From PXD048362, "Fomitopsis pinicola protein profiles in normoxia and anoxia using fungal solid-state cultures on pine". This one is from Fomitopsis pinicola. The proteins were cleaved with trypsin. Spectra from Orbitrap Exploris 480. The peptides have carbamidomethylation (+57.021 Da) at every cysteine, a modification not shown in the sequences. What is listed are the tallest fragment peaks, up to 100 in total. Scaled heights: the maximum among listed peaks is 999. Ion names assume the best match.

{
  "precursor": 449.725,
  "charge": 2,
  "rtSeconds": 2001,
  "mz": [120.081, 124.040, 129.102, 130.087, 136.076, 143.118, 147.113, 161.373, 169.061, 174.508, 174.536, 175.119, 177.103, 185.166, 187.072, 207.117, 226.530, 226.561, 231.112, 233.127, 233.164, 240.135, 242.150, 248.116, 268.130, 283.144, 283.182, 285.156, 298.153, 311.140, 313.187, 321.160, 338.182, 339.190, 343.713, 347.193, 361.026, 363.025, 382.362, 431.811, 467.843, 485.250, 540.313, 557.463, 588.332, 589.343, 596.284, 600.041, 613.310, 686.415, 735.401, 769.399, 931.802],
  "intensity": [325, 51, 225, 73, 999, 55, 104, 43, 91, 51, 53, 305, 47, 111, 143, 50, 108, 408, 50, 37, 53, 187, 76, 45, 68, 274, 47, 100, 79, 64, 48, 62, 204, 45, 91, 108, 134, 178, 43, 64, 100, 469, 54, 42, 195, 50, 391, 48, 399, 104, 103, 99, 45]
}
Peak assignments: 175.119 -> y1 +R, 338.182 -> y2 +Y, 485.250 -> y3 +F, 613.310 -> y4 +Q, 769.399 -> y6 +GV, 187.072 -> b2 +EG, 321.160 -> y2-17, 596.284 -> y4-17, 169.061 -> b2-18, 268.130 -> b3-18, 283.144 -> int. FY-28, 285.156 -> int. GVQ, 311.140 -> int. FY, 120.081 -> immonium F, 136.076 -> immonium Y
Call: EGVQFYR, near certain, 99%
Modified residues: none
Molecular formula: C41H59N11O12
Calculated monoisotopic mass: 897.4345 Da
Protein match: beta-glucosidase (FOMPIDRAFT_48442, S8E1Z4)
Measured neutral mass: 897.435 Da
Residues whose order the peaks leave open: none